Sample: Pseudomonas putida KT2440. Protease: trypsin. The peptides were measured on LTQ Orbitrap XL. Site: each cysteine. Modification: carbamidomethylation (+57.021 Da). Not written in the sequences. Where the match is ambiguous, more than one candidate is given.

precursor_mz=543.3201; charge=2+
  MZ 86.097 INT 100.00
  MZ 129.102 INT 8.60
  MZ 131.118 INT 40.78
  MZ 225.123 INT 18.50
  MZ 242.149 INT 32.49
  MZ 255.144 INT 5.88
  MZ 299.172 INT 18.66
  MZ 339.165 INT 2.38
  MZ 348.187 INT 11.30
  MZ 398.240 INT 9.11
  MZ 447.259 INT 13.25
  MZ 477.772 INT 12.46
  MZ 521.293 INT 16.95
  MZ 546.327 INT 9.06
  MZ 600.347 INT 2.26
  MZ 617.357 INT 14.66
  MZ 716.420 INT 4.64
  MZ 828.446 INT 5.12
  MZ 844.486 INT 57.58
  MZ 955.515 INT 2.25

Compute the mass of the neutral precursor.
1084.626 Da, found by subtracting 1.00728 from the m/z and multiplying the difference by 2.

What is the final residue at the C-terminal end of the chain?
Lysine [K].

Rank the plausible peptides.
LQGAVAVVSNK
Match confidence: 99%

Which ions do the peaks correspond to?
86.097 = immonium L/I | 129.102 = y(1)-H2O | 225.123 = b(2)-NH3 | 242.149 = b(2) | 299.172 = b(3) | 348.187 = y(3) | 447.259 = y(4) | 477.772 = y(10)-H2O²⁺ | 546.327 = y(5) | 600.347 = y(6)-NH3 | 617.357 = y(6) | 716.420 = y(7) | 844.486 = y(9) | 955.515 = y(10)-NH3

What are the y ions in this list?
y3, y4, y5, y6, y7 and y9.

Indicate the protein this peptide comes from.
Glycerate dehydrogenase (hprA, Q88PT6), residues 47 to 57.